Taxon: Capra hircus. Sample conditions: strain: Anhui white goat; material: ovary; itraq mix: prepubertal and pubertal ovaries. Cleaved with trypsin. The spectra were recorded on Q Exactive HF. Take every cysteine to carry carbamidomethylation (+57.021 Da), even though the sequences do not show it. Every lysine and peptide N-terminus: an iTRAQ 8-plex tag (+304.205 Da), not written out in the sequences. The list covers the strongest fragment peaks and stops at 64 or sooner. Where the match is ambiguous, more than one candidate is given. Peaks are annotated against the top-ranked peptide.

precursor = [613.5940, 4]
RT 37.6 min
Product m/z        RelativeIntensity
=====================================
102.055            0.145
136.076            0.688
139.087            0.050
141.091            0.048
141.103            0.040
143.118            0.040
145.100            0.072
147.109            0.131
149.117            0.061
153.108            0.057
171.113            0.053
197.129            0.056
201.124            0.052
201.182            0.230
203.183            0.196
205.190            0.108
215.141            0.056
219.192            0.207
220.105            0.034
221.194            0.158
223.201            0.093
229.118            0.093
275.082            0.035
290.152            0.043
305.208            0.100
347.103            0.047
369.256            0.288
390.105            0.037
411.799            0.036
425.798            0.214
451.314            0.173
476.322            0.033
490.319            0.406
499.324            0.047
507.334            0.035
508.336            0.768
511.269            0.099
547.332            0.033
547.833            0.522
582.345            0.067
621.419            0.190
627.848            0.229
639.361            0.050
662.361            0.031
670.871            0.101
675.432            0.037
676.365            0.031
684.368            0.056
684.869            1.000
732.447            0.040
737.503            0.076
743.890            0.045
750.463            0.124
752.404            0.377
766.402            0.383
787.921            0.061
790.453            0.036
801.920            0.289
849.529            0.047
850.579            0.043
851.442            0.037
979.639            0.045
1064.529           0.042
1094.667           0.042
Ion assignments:
Imm-E: 102.055
Imm-Y: 136.076
AV-CO internal: 143.118
AV internal: 171.113
VE-CO internal: 201.124
VE internal: 229.118
whole tag: 305.208
b_1++: 369.256
N[Deamidated]CN internal: 390.105
b_2++: 425.798
y_1+: 451.314
b_3++: 490.319
y_2+: 508.336
b_4++: 547.833
y_3+: 621.419
b_5++: 627.848
b_6++: 684.869
y_4-H2O+: 732.447
b_1+: 737.503
y_4+: 750.463
b_7++: 766.402
b_8++: 801.920
y_5+: 849.529
b_9++: 851.442
b_3+: 979.639
b_4+: 1094.667
Match: KLEN[Deamidated]CNYAVELGK, 0.90; or KIEN[Deamidated]CNYAVELGK, 0.05
Molecular formula: C87[13C]21H179N26[15N]3O32S; Intensity explained: 67%; Backbone bonds with an ion: 12 of 12; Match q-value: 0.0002; Precursor neutral mass: 2450.347 Da; Residues the ladder does not order: none